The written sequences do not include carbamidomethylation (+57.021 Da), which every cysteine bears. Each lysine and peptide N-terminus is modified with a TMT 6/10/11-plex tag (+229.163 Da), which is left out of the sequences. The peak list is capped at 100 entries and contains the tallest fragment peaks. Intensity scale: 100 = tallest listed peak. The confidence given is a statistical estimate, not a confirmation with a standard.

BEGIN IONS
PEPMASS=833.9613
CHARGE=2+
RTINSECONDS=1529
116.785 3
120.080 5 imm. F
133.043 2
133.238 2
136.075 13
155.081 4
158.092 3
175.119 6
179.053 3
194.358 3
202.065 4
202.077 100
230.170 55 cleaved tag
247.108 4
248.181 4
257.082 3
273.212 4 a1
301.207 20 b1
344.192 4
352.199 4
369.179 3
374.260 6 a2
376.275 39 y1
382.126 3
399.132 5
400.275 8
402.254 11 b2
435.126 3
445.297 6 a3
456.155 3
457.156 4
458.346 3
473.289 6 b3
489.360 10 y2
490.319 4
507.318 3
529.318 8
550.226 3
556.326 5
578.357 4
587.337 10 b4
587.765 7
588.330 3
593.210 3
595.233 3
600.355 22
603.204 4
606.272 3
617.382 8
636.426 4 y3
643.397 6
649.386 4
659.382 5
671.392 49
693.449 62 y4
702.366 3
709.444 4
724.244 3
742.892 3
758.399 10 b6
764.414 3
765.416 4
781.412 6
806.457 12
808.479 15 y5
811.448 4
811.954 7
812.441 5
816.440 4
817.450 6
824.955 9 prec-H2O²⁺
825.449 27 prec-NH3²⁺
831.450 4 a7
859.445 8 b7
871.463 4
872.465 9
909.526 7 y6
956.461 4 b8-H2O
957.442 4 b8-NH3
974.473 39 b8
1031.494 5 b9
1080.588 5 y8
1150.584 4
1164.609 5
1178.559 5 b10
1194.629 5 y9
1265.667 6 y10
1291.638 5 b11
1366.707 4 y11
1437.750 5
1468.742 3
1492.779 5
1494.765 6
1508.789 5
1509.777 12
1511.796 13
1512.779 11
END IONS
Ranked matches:
* ATANGNTDGFIK: almost certain, 99%
Modifications: only the fixed ones | Molecular formula: C67[13C]8H121N17[15N]2O23 | Matched intensity: 46% | Neutral mass: 1665.908 Da

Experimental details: Sample from Chryseobacterium sp. P567. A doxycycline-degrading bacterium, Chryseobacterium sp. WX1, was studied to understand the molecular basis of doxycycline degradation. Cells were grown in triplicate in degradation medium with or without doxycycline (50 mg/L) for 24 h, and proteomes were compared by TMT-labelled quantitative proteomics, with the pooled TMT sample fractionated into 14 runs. The sample: strain: WX1; material: cells; time: 24 h; medium: doxycycline degradation medium. Enzymatic digestion was performed using trypsin. Recorded with HCD fragmentation (instrument: Orbitrap Exploris 480).